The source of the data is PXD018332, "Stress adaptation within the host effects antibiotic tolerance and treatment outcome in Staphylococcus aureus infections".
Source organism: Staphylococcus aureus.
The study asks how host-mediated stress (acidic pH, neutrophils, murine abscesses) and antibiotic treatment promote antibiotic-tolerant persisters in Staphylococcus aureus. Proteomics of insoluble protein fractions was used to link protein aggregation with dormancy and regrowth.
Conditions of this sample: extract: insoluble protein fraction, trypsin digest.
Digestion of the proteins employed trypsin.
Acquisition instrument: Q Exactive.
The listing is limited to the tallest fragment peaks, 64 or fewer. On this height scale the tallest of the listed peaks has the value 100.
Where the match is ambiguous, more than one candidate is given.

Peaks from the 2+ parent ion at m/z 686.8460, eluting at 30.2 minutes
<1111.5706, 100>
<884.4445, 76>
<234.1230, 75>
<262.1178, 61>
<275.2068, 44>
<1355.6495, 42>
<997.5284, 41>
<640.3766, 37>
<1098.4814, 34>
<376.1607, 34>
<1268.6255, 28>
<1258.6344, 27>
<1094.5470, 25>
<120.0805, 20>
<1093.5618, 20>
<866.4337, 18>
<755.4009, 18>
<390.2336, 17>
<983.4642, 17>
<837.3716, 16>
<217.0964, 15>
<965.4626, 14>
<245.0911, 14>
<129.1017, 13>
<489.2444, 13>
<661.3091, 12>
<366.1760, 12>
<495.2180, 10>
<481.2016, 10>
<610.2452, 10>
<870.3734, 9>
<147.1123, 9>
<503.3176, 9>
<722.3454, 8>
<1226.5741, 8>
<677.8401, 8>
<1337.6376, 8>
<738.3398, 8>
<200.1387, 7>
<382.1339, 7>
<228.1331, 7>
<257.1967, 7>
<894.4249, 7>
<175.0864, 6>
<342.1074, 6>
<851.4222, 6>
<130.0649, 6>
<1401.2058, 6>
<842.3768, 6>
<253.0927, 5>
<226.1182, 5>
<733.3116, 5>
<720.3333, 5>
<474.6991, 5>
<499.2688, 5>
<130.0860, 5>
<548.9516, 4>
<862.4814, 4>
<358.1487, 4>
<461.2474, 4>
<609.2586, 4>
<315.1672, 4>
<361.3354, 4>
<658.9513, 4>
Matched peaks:
147.1123  y1 +K
275.2068  y2 +K
390.2336  y3 +D
503.3176  y4 +I
640.3766  y5 +H
755.4009  y6 +D
884.4445  y7 +E
997.5284  y8 +I
499.2688  y8++
1111.5706  y9 +N
1258.6344  y10 +F
262.1178  b2 +NF
376.1607  b3 +N
489.2444  b4 +I
733.3116  b6 +ED
870.3734  b7 +H
983.4642  b8 +I
1098.4814  b9 +D
1226.5741  b10 +K
129.1017  y1-H2O
130.0860  y1-NH3
257.1967  y2-H2O
866.4337  y7-H2O
1093.5618  y9-H2O
1094.5470  y9-NH3
245.0911  b2-NH3
358.1487  b3-H2O
234.1230  a2
461.2474  a4
842.3768  a7
677.8401  parent-H2O++
200.1387  int(NI-CO)
228.1331  int(NI)
253.0927  int(DH)
366.1760  int(DHI)
382.1339  int(EDH)
481.2016  int(DHID)
495.2180  int(IEDH)
120.0805  F immonium
Assignment: NFNIEDHIDKK (confidence 99%)
Modifications: none | Precursor error: -0.6 ppm | Matched intensity: 78% | Measured neutral mass: 1371.677 Da | Residues whose order the peaks leave open: none